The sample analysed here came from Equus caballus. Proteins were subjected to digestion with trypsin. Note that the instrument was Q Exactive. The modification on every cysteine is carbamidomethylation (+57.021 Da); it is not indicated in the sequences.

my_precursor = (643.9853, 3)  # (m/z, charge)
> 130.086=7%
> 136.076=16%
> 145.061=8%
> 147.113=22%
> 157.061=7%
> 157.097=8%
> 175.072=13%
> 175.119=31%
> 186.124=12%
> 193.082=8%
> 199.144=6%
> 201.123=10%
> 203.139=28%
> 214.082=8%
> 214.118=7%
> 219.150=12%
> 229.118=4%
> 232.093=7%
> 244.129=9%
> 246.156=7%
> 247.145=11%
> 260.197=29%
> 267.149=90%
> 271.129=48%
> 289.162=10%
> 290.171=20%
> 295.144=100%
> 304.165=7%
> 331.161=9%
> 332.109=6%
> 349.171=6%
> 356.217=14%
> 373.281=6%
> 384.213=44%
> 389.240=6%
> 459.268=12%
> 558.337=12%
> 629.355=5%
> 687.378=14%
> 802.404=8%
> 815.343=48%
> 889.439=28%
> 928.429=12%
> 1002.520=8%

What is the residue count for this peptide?
Its length is 16 residues.

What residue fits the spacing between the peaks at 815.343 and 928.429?
The difference is 113.086, which corresponds to leucine or isoleucine (L/I), residue mass 113.084.

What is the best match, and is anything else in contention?
NNRWEDILSDEVNVAR
How sure: very high, 99%
Next best: none close

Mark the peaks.
y1 at 175.119, y2 at 246.156, y4 at 459.268, y5 at 558.337, y6 at 687.378, y7 at 802.404, y8 at 889.439, y9 at 1002.520, b6 at 815.343, b7 at 928.429, int. SDE at 332.109

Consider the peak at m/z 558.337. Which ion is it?
It is y5 at m/z 558.337: the last 5 residues (VNVAR), charge 1+.

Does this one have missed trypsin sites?
1, namely after R3.